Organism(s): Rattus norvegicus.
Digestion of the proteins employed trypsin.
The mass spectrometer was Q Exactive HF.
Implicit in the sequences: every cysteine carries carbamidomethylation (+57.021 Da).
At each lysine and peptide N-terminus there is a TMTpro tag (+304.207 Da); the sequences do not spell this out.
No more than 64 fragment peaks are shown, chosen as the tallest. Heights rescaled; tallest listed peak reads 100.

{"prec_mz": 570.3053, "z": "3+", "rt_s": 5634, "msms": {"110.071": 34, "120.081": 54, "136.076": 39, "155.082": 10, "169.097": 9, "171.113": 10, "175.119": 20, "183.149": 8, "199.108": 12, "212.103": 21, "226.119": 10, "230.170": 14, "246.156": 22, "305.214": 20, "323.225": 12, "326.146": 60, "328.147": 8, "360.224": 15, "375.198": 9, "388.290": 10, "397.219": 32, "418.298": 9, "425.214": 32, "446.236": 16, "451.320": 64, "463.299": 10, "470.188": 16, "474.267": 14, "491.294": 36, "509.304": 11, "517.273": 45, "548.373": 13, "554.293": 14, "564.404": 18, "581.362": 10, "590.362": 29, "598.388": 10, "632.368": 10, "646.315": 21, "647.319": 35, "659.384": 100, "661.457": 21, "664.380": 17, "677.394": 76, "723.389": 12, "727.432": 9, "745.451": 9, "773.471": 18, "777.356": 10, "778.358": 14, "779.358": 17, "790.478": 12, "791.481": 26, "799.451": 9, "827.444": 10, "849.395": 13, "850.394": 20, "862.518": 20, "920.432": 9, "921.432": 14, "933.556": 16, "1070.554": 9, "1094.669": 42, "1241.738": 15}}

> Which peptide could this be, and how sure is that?
WVSLAAMEAAEAR 0.99

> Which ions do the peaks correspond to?
175.119 y1, 246.156 y2, 305.214 tag ion, 375.198 y3, 446.236 y4, 463.299 a1, 491.294 b1, 517.273 y5, 590.362 b2, 646.315 y6, 659.384 b3-H2O, 677.394 b3, 777.356 y7, 790.478 b4